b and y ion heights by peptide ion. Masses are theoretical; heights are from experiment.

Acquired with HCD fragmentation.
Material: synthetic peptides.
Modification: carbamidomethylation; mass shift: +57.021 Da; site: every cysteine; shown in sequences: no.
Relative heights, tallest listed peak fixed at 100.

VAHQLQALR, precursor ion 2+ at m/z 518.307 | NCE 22
BEGIN PEAKS
171.113:2% (b2)
175.119:4% (y1)
288.203:2% (y2)
308.172:15% (b3)
359.240:3% (y3)
433.254:100% (y7^2)
436.230:8% (b4)
468.772:16% (y8^2)
487.299:7% (y4)
549.314:5% (b5)
600.383:12% (y5)
677.373:3% (b6)
728.441:18% (y6)
748.410:2% (b7)
861.494:3% (b8)
865.500:4% (y7)
END PEAKS

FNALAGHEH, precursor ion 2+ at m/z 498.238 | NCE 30
BEGIN PEAKS
156.077:13% (y1)
262.119:93% (b2)
285.119:15% (y2)
333.156:63% (b3)
367.683:5% (y7^2)
422.178:10% (y3)
424.704:10% (y8^2)
479.200:36% (y4)
550.237:100% (y5)
663.321:49% (y6)
734.358:64% (y7)
848.401:17% (y8)
END PEAKS

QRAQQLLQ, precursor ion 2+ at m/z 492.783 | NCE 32
BEGIN PEAKS
147.076:100% (y1)
242.635:3% (b4^2)
260.160:34% (y2)
285.167:4% (b2)
306.664:44% (b5^2)
356.204:4% (b3)
363.206:10% (b6^2)
484.263:21% (b4)
501.303:3% (y4)
612.321:82% (b5)
725.405:97% (b6)
838.489:71% (b7)
END PEAKS